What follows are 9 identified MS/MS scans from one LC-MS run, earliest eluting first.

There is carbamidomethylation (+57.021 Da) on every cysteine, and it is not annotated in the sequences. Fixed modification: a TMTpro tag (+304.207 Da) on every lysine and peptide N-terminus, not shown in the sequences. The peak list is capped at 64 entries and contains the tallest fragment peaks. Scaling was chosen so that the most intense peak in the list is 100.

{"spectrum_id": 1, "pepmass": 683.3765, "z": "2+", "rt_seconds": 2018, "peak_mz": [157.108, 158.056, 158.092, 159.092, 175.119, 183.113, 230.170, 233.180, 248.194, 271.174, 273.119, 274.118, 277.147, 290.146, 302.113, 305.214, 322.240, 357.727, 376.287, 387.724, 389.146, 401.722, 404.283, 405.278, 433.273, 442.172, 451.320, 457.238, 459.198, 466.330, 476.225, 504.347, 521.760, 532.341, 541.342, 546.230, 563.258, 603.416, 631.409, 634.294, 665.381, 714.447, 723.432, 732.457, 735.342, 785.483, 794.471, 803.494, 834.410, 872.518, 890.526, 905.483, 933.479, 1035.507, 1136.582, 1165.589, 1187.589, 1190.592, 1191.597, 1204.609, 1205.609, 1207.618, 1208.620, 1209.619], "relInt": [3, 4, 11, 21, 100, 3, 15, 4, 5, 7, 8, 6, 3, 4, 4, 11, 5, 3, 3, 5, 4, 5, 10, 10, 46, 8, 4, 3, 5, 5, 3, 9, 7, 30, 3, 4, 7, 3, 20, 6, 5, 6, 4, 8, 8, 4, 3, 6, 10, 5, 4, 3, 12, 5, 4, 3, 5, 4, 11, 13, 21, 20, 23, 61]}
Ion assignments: y(1)-H2O (157.108) | y(1)-NH3 (158.092) | immonium W (159.092) | y(1) (175.119) | y(2)-NH3 (273.119) | internal SW (274.118) | y(2) (290.146) | internal WD (302.113) | whole tag (305.214) | internal SWD (389.146) | a(1) (405.278) | b(1) (433.273) | y(3)-NH3 (459.198) | y(3) (476.225) | a(2) (504.347) | b(2) (532.341) | y(4)-NH3 (546.230) | y(4) (563.258) | a(3) (603.416) | b(3) (631.409) | y(5) (634.294) | b(4)-H2O (714.447) | b(4) (732.457) | y(6) (735.342) | b(5)-H2O (785.483) | b(5) (803.494) | y(7) (834.410) | b(6)-H2O (872.518) | b(6) (890.526) | y(8) (933.479)
Matches:
#1 QVVTASWDR (prob. 0.99)

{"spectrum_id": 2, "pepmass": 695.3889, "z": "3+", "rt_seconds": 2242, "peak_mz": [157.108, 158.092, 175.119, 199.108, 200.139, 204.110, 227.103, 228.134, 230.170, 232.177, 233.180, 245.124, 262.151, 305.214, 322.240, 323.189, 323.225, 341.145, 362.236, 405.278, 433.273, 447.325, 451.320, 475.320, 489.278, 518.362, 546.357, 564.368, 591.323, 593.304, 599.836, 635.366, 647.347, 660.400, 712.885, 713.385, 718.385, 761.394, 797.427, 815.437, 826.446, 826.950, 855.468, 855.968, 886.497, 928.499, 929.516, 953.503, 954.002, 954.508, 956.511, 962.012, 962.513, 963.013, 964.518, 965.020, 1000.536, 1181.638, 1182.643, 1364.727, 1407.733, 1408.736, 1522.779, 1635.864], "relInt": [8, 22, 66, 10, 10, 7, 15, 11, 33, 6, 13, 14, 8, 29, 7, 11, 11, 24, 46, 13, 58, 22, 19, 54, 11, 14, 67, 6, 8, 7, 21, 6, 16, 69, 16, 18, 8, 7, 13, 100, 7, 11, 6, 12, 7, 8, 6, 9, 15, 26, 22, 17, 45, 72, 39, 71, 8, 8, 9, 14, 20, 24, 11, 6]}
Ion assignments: y(1)-H2O (157.108) | y(1)-NH3 (158.092) | y(1) (175.119) | internal PE-CO (199.108) | internal LN-CO (200.139) | internal PE (227.103) | internal LN (228.134) | y(2)-NH3 (245.124) | y(2) (262.151) | whole tag (305.214) | internal NPE (341.145) | a(1) (405.278) | b(1) (433.273) | y(5) (489.278) | a(2) (518.362) | b(2) (546.357) | y(12)-NH3^2 (591.323) | y(12)^2 (599.836) | b(8)^2 (635.366) | y(7) (647.347) | b(3) (660.400) | y(14)^2 (712.885) | y(14)^2+i (713.385) | y(8) (718.385) | y(15)-NH3^2 (761.394) | y(9)-H2O (797.427) | y(9) (815.437) | y(16)^2 (826.446) | b(13)^2 (826.950) | b(14)^2 (855.468) | b(14)^2+i (855.968) | b(5) (886.497) | y(10)-NH3 (954.508) | b(6) (1000.536) | y(12)-NH3 (1181.638) | y(12)-NH3+i (1182.643) | y(14)-NH3 (1407.733) | y(14)-NH3+i (1408.736) | b(13)-NH3 (1635.864)
Matches:
#1 QLNPENIRPAGTGGLSR (prob. 0.99)

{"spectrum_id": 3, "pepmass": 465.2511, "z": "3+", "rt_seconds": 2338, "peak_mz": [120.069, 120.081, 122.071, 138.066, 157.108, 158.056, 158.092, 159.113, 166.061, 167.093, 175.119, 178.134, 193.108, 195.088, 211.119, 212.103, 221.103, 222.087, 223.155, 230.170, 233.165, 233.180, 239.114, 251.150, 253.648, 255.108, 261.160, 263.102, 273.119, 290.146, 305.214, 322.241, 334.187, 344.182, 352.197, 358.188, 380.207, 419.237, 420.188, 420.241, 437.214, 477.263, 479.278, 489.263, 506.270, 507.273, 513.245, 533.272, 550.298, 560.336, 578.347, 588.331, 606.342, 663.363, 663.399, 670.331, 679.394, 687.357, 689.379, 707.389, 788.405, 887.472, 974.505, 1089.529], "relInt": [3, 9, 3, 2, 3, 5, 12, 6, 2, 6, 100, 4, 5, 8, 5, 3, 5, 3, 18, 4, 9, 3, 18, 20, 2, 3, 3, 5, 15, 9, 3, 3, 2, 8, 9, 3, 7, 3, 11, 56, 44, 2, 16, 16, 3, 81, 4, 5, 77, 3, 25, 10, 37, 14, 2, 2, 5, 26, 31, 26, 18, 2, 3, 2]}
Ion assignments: immonium F (120.081) | y(1)-H2O (157.108) | y(1)-NH3 (158.092) | y(1) (175.119) | internal TH-CO (211.119) | internal TH-H2O (221.103) | internal HL-CO (223.155) | internal LF-CO (233.165) | internal TH (239.114) | internal HL (251.150) | internal LF (261.160) | internal FD (263.102) | y(2)-NH3 (273.119) | y(2) (290.146) | whole tag (305.214) | internal THL-H2O (334.187) | y(5)^2 (344.182) | internal THL (352.197) | y(3)-NH3 (420.188) | b(1) (420.241) | y(3) (437.214) | b(2)-H2O (489.263) | b(2) (507.273) | internal HLFD (513.245) | y(4)-NH3 (533.272) | y(4) (550.298) | a(3) (578.347) | b(3)-H2O (588.331) | b(3) (606.342) | y(5)-NH3 (670.331) | a(4) (679.394) | y(5) (687.357) | b(4)-H2O (689.379) | b(4) (707.389) | y(6) (788.405) | y(7) (887.472) | y(8) (974.505)
Matches:
#1 DSVTHLFDR (prob. 0.99)

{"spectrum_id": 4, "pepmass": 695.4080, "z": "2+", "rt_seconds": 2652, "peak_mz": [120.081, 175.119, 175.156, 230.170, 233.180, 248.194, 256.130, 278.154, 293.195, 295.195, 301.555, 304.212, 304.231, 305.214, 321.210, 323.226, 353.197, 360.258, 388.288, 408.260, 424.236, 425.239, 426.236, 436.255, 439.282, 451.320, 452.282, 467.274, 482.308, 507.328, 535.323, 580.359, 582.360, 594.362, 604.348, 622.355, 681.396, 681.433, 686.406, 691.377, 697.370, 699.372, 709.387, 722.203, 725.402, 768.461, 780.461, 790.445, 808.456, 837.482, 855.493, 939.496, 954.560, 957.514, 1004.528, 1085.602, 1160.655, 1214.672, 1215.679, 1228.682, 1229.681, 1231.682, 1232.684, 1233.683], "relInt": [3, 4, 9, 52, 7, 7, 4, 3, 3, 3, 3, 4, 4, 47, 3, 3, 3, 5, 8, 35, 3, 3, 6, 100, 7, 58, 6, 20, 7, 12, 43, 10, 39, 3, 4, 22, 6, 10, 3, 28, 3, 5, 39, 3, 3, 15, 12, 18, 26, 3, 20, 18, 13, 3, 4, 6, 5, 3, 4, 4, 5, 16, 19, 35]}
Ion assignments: whole tag (305.214) | a(1) (408.260) | b(1) (436.255) | y(1) (451.320) | a(2) (507.328) | b(2) (535.323) | y(2) (582.360) | a(3) (594.362) | b(3)-H2O (604.348) | b(3) (622.355) | a(4) (681.396) | y(3) (681.433) | p-H2O^2 (686.406) | b(4)-H2O (691.377) | b(4) (709.387) | y(4) (768.461) | a(5) (780.461) | b(5)-H2O (790.445) | b(5) (808.456) | y(5)-H2O (837.482) | y(5) (855.493) | b(6) (939.496) | y(6) (954.560)
Matches:
#1 MVSSVMK (prob. 0.99)

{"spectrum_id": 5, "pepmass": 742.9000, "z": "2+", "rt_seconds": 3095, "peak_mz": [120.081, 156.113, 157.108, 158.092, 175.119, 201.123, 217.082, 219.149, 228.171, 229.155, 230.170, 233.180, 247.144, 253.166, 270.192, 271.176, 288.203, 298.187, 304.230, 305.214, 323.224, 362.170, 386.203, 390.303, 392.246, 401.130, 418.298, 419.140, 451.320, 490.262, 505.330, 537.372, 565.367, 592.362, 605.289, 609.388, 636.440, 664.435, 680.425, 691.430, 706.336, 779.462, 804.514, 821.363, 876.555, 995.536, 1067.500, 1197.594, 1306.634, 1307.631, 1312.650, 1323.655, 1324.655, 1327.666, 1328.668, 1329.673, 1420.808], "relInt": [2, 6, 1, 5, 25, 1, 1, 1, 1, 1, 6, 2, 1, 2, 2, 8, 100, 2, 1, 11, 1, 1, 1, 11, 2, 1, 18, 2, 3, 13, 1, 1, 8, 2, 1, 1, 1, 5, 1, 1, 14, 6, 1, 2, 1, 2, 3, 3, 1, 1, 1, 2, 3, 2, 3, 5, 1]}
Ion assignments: immonium F (120.081) | y(1)-H2O (157.108) | y(1)-NH3 (158.092) | y(1) (175.119) | internal DT (217.082) | internal FV-CO (219.149) | internal FV (247.144) | y(2)-H2O (270.192) | y(2)-NH3 (271.176) | y(2) (288.203) | whole tag (305.214) | internal FVD (362.170) | y(3)-NH3 (386.203) | a(1) (390.303) | b(1) (418.298) | internal DTDS (419.140) | y(4) (490.262) | a(2) (537.372) | b(2) (565.367) | y(5) (605.289) | a(3) (636.440) | b(3) (664.435) | y(6) (706.336) | b(4) (779.462) | y(7) (821.363) | b(6) (995.536) | y(9) (1067.500) | b(8) (1197.594)
Matches:
#1 IFVDTDSDIR (prob. 0.99)
Likely co-fragmented peptide: SLSVIASAK, charge 2, m/z 742.47; its peaks: y(1) (451.320) | b(2) (505.330) | b(3) (592.362) | y(3) (609.388) | y(4) (680.425) | b(4) (691.430) | b(5) (804.514)

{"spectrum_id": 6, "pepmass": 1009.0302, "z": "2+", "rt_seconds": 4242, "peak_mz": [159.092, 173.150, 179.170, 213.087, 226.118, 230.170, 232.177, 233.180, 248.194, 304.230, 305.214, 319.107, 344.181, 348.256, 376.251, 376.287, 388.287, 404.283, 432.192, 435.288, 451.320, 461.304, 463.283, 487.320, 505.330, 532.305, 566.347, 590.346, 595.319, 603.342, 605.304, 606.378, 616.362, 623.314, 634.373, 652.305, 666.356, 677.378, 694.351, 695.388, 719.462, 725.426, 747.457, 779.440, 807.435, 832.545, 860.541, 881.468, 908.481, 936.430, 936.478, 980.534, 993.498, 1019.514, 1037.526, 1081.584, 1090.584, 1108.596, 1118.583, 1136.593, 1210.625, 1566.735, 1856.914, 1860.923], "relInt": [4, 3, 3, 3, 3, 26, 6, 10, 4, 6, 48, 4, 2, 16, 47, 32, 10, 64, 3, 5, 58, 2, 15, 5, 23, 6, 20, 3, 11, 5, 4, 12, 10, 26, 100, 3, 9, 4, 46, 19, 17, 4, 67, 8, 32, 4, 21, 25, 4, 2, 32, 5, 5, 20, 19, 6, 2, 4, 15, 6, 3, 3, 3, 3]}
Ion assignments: immonium W (159.092) | whole tag (305.214) | internal SCA (319.107) | internal LET (344.181) | a(1) (348.256) | b(1) (376.251) | internal SCAL (432.192) | a(2) (435.288) | y(1) (451.320) | b(2) (463.283) | y(2) (566.347) | a(3) (595.319) | b(3)-H2O (605.304) | b(3) (623.314) | a(4) (666.356) | y(3)-H2O (677.378) | b(4) (694.351) | y(3) (695.388) | a(5) (779.440) | b(5) (807.435) | y(4) (881.468) | a(6) (908.481) | b(6) (936.478) | y(5) (980.534) | b(7)-H2O (1019.514) | b(7) (1037.526) | y(6) (1081.584) | a(8) (1108.596) | b(8)-H2O (1118.583) | b(8) (1136.593) | y(7) (1210.625) | b(11) (1566.735)
Matches:
#1 ASCALETVWEDK (prob. 0.99)

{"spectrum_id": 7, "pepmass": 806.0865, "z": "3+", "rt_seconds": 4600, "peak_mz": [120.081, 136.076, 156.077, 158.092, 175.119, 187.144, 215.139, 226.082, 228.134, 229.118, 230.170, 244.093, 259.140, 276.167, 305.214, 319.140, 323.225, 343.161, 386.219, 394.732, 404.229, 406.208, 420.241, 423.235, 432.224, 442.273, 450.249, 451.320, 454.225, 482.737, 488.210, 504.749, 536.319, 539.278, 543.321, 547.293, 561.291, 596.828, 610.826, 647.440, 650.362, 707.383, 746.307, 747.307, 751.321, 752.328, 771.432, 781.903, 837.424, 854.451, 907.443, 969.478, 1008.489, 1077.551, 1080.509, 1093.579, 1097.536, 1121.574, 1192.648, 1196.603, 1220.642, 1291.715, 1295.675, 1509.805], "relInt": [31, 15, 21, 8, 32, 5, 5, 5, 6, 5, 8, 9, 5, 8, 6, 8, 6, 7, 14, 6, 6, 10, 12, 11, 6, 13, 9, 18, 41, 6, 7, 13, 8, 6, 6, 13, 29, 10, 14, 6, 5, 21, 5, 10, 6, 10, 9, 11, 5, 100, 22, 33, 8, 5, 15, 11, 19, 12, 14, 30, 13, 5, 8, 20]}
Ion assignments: immonium F (120.081) | y(1)-NH3 (158.092) | y(1) (175.119) | internal TL-CO (187.144) | internal TL (215.139) | internal VQ (228.134) | internal QD (244.093) | y(2)-NH3 (259.140) | y(2) (276.167) | whole tag (305.214) | internal FGN (319.140) | internal VQD (343.161) | y(3)-NH3 (406.208) | b(1) (420.241) | y(3) (423.235) | internal FGNI (432.224) | b(5)^2 (454.225) | internal RSED (488.210) | b(6)^2 (504.749) | y(4) (536.319) | b(7)^2 (561.291) | b(8)^2 (610.826) | y(5) (650.362) | y(6) (707.383) | b(11)^2 (781.903) | y(7)-NH3 (837.424) | y(7) (854.451) | b(5) (907.443) | y(8) (969.478) | b(6) (1008.489) | y(9)-NH3 (1080.509) | a(7) (1093.579) | y(9) (1097.536) | b(7) (1121.574) | a(8) (1192.648) | y(10) (1196.603) | b(8) (1220.642) | y(11) (1295.675) | y(13) (1509.805)
Matches:
#1 DRSEDTLVVQDFGNIFTR (prob. 0.99)

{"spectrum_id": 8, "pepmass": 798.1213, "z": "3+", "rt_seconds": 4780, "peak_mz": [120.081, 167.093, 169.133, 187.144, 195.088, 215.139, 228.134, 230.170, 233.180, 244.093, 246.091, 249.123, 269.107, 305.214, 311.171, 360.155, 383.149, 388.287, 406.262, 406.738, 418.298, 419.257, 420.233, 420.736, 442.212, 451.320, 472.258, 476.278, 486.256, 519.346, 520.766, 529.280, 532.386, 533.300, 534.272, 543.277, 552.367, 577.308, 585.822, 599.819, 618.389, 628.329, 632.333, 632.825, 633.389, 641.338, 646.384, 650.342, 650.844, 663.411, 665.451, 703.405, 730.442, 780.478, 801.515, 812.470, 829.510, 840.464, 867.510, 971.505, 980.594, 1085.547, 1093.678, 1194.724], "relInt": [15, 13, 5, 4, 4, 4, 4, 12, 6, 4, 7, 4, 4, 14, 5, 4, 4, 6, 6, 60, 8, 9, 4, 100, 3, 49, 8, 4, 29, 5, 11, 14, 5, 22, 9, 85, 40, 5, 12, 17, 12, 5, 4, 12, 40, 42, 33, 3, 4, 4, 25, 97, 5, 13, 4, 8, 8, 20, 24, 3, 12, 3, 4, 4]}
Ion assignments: internal GH-CO (167.093) | internal IT-CO (187.144) | internal GH (195.088) | internal IT (215.139) | internal NI (228.134) | internal MN (246.091) | internal HM (269.107) | whole tag (305.214) | internal HMN (383.149) | b(1) (419.257) | b(6)^2 (420.736) | y(1) (451.320) | b(2) (476.278) | b(7)^2 (486.256) | b(3) (533.300) | b(8)-H2O^2 (534.272) | b(8)^2 (543.277) | y(2) (552.367) | b(9)^2 (599.819) | a(4) (618.389) | b(10)-H2O^2 (641.338) | b(4) (646.384) | b(10)^2 (650.342) | b(10)^2+i (650.844) | y(3) (665.451) | b(5) (703.405) | y(4) (780.478) | a(6) (812.470) | b(6) (840.464) | y(5) (867.510) | b(7) (971.505) | y(6) (980.594) | b(8) (1085.547) | y(7) (1093.678) | y(8) (1194.724)
Matches:
#1 NGGLGHMNITLLSDLTK (prob. 0.99)

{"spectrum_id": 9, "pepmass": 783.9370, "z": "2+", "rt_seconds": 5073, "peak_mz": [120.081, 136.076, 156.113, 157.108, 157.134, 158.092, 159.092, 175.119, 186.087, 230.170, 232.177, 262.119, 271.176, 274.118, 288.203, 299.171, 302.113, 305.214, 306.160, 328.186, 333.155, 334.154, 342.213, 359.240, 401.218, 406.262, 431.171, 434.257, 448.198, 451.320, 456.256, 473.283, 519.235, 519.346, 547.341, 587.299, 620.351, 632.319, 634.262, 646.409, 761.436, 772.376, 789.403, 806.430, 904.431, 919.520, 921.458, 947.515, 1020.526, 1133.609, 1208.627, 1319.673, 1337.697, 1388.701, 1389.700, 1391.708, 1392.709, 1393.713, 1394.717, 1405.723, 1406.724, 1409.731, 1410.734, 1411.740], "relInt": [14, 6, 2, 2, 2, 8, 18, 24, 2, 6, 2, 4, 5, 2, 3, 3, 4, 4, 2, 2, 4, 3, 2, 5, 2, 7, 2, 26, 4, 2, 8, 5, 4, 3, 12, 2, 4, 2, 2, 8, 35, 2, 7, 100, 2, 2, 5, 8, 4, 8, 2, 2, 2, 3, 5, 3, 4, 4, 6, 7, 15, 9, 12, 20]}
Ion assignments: immonium F (120.081) | y(1)-H2O (157.108) | y(1)-NH3 (158.092) | immonium W (159.092) | y(1) (175.119) | internal NA (186.087) | internal FN (262.119) | y(2)-NH3 (271.176) | internal DW-CO (274.118) | y(2) (288.203) | internal NAL (299.171) | internal DW (302.113) | whole tag (305.214) | internal WF-CO (306.160) | internal IVD (328.186) | internal FNA (333.155) | internal WF (334.154) | y(3)-NH3 (342.213) | y(3) (359.240) | a(1) (406.262) | b(1) (434.257) | internal WFN (448.198) | y(4)-NH3 (456.256) | y(4) (473.283) | internal WFNA (519.235) | a(2) (519.346) | b(2) (547.341) | y(5) (620.351) | b(3) (646.409) | b(4) (761.436) | y(6)-NH3 (789.403) | y(6) (806.430) | y(7)-NH3 (904.431) | a(5) (919.520) | y(7) (921.458) | b(5) (947.515) | y(8) (1020.526) | y(9) (1133.609) | b(7) (1208.627)
Matches:
#1 EIVDWFNALR (prob. 0.99)

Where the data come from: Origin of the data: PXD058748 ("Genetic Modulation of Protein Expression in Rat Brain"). The biological material was derived from Rattus norvegicus. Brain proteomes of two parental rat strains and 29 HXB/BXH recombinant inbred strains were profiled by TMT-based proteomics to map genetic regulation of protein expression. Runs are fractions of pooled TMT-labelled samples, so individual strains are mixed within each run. The sample: material: whole brain. Proteolysis was carried out with trypsin. Instrument: Orbitrap Fusion (fragmentation by HCD).